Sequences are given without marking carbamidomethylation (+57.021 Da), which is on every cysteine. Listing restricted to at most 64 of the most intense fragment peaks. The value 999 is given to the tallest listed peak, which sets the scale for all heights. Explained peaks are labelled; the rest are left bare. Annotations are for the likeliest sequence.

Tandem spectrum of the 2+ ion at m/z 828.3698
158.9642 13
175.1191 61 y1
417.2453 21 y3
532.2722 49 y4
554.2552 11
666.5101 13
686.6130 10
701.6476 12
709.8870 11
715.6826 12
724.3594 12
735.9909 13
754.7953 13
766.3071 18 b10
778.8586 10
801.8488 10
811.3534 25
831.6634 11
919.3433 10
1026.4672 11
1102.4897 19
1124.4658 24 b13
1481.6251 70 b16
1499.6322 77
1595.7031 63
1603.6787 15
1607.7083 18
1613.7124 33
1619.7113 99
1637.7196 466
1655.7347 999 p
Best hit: KGGSGGGGGESRDDIER and a sodium ion in place of a proton (+21.982 Da), position not fixed by the fragments - possible, 40%; else none of these - possible, 60%

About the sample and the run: Sampled organism(s): Nitrososphaera viennensis EN76. Sample conditions: strain: EN76; material: membrane fraction; medium: freshwater medium with ammonium chloride and pyruvate; setting: continuous bioreactor culture; extract: n-dodecyl-beta-D-maltoside solubilised membrane proteins, gel bands. Protein digestion was performed with trypsin. Which instrument? Q Exactive HF. These are deconvoluted peaks, so an ion of higher charge, the precursor included, can appear at its 1+ m/z.